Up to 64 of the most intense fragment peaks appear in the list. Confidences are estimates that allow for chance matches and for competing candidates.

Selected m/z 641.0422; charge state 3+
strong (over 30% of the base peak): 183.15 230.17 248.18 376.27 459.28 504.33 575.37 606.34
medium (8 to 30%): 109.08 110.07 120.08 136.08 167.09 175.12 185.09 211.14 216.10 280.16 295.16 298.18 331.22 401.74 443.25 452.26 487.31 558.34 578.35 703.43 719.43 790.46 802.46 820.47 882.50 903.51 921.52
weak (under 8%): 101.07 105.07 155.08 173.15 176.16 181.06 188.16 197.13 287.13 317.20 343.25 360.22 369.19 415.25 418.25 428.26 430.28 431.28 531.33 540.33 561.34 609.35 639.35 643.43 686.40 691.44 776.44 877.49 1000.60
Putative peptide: (tmt)-TQFLTTPISQAQK(tmt)
ID confidence: 0.99
Modified residues: a TMT 6/10/11-plex tag on the N-terminus and a TMT 6/10/11-plex tag on K13 | Molecular formula: C81[13C]8H147N19[15N]2O25 | Monoisotopic mass: 1920.1086 Da | Matched intensity: 67% | Bond coverage: 11 of 12 | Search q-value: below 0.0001 | Protein: E1A-binding protein p400 (Ep400, Q8CHI8) | Position in protein: 2932-2944 | Taxon: Mus musculus | Precursor neutral mass: 1920.105 Da | Order taken from the database: P7-I8
Marked peaks: 101.07: imm(Q), 120.08: imm(F), 183.15: int. PI-CO, 211.14: int. PI, 216.10: int. SQ, 230.17: cleaved tag, 280.16: int. PIS-H2O, 287.13: int. SQA, 298.18: int. PIS, 331.22: b1+, 376.27: y1+, 431.28: a2+, 459.28: b2+, 487.31: y2-NH3+, 504.33: y2+, 558.34: y3-NH3+, 575.37: y3+, 578.35: a3+, 606.34: b3+, 686.40: y4-NH3+, 703.43: y4+, 719.43: b4+, 790.46: y5+, 802.46: b5-H2O+, 820.47: b5+, 903.51: b6-H2O+, 921.52: b6+, 1000.60: y7+

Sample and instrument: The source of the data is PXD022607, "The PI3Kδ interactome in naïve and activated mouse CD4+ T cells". The sample material stems from Mus musculus. Conditions of this sample: material: CD4+ T cell blasts; extract: streptavidin affinity purification; mixed: p110δ-AviTag vs control pull-down, unstimulated vs TCR-stimulated. The protease used was trypsin. Recorded with HCD fragmentation (instrument: Q Exactive Plus).